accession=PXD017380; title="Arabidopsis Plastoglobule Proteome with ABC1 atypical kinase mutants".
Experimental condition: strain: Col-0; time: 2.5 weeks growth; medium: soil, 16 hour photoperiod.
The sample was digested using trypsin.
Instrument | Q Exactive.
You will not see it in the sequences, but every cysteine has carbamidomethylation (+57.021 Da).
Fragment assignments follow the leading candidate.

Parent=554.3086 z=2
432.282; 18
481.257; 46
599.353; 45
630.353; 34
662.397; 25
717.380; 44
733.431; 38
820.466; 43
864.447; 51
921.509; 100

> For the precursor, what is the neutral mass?
Using (m/z − 1.00728) × 2, the mass is 1106.603 Da.

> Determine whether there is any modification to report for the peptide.
No reportable modification.

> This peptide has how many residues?
Its length is 11 residues.

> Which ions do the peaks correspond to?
{"y4": 432.282, "y6 +MV": 662.397, "y7 +A": 733.431, "y8 +S": 820.466, "y9 +T": 921.509}

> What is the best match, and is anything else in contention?
SVTSAMVALTK
Est. probability: 99%